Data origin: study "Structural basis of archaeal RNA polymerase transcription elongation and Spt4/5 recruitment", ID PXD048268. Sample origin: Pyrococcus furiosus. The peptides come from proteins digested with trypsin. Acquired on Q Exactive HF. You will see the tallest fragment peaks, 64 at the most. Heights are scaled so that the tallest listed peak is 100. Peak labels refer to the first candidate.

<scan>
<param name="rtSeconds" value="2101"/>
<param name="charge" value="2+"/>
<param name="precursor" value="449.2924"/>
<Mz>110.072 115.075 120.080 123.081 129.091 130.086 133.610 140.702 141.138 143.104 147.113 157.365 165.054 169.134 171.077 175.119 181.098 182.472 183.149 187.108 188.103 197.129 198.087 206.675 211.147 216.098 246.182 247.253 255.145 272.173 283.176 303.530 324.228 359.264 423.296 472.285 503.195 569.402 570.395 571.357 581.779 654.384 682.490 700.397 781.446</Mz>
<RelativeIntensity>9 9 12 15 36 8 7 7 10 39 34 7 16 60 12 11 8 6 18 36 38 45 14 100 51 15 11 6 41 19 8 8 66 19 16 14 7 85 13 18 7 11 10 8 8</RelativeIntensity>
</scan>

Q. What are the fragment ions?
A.
y5 569.40
int(LPI) 324.23
a2 188.10
y1 147.11
y3 359.26
int(PILV) 423.30
b2 216.10
b2-H2O 198.09
y2 246.18
y6 682.49
y1-NH3 130.09

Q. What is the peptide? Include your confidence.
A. NTLPILVK, secure

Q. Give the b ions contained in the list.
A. b2.

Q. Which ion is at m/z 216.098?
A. For m/z 216.098, the assignment is b2: the first 2 residues (NT), charge 1+.

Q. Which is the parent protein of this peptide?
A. TIGR01897 family CRISPR-associated protein (PFDSM3638_05650, A0A5C0XPY2), residues 32 to 39 (shared; other genes: 1).